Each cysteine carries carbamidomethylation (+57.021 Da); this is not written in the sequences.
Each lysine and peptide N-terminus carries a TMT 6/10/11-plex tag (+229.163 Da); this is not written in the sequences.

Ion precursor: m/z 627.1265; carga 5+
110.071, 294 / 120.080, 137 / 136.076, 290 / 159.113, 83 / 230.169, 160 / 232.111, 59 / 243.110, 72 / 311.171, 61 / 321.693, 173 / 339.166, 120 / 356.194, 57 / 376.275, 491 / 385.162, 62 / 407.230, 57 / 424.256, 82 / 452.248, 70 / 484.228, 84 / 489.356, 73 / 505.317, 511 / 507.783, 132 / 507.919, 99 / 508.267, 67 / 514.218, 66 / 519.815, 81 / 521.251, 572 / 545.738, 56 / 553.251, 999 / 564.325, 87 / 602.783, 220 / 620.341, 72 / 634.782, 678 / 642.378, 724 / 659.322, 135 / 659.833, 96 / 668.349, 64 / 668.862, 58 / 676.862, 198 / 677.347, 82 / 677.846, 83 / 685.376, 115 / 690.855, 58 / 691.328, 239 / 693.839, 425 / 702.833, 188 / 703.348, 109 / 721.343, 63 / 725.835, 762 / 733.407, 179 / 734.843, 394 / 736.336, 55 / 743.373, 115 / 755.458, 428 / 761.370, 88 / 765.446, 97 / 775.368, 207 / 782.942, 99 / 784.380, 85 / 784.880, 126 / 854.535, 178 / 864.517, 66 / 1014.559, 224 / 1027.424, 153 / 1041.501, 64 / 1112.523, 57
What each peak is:
110.071 immonium H
136.076 immonium Y
230.169 whole tag
321.693 y3(2+)
339.166 LN[Ammonia-loss]Q internal
376.275 y1
452.248 LN[Ammonia-loss]QL internal
505.317 y2
507.783 y6(2+)
553.251 b7(2+)
564.325 y7(2+)
634.782 b8(2+)
642.378 y3
668.349 y9-NH3(2+)
676.862 y9(2+)
691.328 b9(2+)
725.835 b10-H2O(2+)
733.407 y10(2+)
734.843 b10(2+)
755.458 y4
775.368 b11-H2O(2+)
782.942 y11(2+)
784.380 b11(2+)
784.880 b11(2+) isotope
854.535 y5
1014.559 y6
1041.501 b7-CH4SO
Candidate: RM[Oxidation]PCAEDYLSVVLN[Ammonia-loss]QLCVLHEK
P(correct): 0.40
Alternatives: RM[Oxidation]PCAEDYLSVVLNQ[Ammonia-loss]LCVLHEK - 0.25; RMP[Oxidation]CAEDYLSVVLNQ[Ammonia-loss]LCVLHEK - 0.10; something unlisted - 0.25
The site of the modification is ambiguous.

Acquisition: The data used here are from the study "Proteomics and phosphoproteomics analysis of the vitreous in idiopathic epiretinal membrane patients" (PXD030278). Source organism: Homo sapiens. Conditions of this sample: material: vitreous humor. The enzyme used for digestion was trypsin. Note that the data were acquired on Orbitrap Exploris 480 with HCD fragmentation.